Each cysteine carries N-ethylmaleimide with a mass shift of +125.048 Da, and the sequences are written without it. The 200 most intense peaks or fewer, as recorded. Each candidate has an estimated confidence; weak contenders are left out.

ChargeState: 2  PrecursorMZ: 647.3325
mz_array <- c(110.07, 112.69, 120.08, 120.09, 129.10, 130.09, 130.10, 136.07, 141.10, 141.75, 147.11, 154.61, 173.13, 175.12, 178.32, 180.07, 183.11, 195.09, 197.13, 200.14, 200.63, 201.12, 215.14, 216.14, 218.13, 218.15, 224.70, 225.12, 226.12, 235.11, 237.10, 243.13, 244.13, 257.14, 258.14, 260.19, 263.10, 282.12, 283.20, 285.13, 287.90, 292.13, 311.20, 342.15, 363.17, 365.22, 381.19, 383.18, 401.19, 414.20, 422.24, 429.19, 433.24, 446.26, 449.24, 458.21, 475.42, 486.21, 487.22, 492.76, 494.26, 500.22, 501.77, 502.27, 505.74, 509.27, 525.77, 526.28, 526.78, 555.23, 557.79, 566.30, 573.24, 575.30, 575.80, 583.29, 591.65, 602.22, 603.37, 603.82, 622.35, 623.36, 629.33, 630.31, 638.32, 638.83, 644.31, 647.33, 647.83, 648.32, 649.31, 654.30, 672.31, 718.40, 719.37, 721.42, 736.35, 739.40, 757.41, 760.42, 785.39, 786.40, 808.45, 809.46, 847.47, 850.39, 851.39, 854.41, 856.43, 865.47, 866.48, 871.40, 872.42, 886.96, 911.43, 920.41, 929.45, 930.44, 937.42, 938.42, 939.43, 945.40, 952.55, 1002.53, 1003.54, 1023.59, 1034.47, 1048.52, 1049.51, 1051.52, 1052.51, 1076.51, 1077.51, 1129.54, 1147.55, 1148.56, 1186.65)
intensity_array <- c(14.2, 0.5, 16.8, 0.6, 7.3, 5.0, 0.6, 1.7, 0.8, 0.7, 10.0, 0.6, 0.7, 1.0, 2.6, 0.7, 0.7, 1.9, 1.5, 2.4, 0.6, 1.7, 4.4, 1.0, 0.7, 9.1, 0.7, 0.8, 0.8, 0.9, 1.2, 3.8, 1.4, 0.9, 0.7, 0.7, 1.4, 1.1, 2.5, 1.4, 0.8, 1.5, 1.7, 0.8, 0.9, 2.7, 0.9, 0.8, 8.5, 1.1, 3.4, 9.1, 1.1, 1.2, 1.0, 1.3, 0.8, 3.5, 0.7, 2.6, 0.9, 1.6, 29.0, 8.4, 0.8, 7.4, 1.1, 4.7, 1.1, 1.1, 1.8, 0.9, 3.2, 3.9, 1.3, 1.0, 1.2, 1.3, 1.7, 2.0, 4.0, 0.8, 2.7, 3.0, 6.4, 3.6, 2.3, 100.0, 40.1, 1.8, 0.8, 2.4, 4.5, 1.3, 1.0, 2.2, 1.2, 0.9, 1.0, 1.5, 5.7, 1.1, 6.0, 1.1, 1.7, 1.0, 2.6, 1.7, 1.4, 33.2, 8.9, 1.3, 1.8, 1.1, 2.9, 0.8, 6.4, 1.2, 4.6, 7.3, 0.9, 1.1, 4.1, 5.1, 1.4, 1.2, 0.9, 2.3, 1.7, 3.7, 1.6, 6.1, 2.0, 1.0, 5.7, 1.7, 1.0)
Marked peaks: 147.11: y1; 218.15: y2; 365.22: y3; 422.24: y4; 509.27: y5; 622.35: y6; 721.42: y7; 808.45: y8; 865.47: y9; 433.24: y9^2; 1002.53: y10; 501.77: y10^2; 575.30: y11^2; 603.82: y12^2; 292.13: b3; 429.19: b4; 486.21: b5; 573.24: b6; 672.31: b7; 785.39: b8; 872.42: b9; 929.45: b10; 1076.51: b11; 1147.55: b12; 129.10: y1-18; 130.09: y1-17; 200.14: y2-18; 201.12: y2-17; 847.47: y9-18; 492.76: y10-18^2; 566.30: y11-18^2; 555.23: b6-18; 654.30: b7-18; 854.41: b9-18; 911.43: b10-18; 1129.54: b12-18; 401.19: a4; 458.21: a5; 644.31: a7; 1048.52: a11; 638.32: parent-18^2; 647.33: parent^2; 195.09: int. HG; 257.14: int. FH-28; 258.14: int. ISG; 282.12: int. HGS; 285.13: int. FH; 342.15: int. GFH; 381.19: int. HGSV; 110.07: imm H; 120.08: imm F; 130.10: y1-18 M+1; 502.27: y10^2 M+1; 623.36: y6 M+1; 638.83: parent-18^2 M+1; 647.83: parent^2 M+1; 786.40: b8 M+1; 809.46: y8 M+1; 866.48: y9 M+1; 1003.54: y10 M+1; 1077.51: b11 M+1; 1148.56: b12 M+1
What it could be:
1. SGFHGSVISGFAK (0.99)
Elemental formula: C59H88N16O17 | Mass error: -0.7 ppm | Explained intensity: 79% | Bond coverage: 12 of 12 | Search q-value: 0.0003 | Stretches of unproven order: none

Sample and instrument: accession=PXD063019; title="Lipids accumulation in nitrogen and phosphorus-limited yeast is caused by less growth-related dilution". Species in the dataset: Yarrowia lipolytica and Rhodotorula toruloides. Sample conditions: strain: IFO0880; material: cells; method: label-free data-dependent acquisition, Orbitrap Fusion Lumos. Protease used: trypsin. For these spectra the fragmentation method was HCD.